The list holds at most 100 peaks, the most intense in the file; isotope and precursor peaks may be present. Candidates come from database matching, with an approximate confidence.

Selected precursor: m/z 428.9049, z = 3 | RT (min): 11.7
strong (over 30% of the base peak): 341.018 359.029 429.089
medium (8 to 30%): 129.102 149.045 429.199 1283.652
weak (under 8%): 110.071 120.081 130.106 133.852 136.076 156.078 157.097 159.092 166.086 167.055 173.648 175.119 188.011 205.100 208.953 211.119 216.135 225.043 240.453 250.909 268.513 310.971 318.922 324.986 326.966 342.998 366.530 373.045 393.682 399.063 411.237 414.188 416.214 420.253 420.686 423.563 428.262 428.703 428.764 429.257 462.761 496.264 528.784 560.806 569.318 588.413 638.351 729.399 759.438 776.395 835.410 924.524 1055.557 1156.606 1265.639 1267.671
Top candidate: KTMSAKEKSKF (probable, 90%)
Modifications: none | Molecular formula: C56H97N15O17S | Calculated monoisotopic mass: 1283.6908 Da | Mass error: +1.6 ppm | Share of listed intensity explained: 5% | Bonds covered: 7 of 10 | Protein: High mobility group protein B2 (HMGB2, P26583) | Species: Homo sapiens | Measured neutral mass: 1283.693 Da
Annotated peaks: 120.08 is imm F | 166.09 is y1 | 462.76 is y8^2 | 496.26 is b9^2 | 638.35 is y5 | 776.40 is b7 | 924.52 is y8 | 1055.56 is y9 | 1156.61 is y10

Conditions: The analysed material came from Homo sapiens. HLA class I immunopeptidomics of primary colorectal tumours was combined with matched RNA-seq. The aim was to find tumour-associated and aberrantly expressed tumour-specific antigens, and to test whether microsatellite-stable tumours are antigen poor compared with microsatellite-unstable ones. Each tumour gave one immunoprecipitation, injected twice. Recorded for this sample: material: primary tumor tissue (colon); clinical group: colorectal adenocarcinoma; extract: HLA class I peptides (W6/32 immunoprecipitation). The spectra come from peptides that were not subjected to protease digestion. MS/MS acquired on Orbitrap Ascend.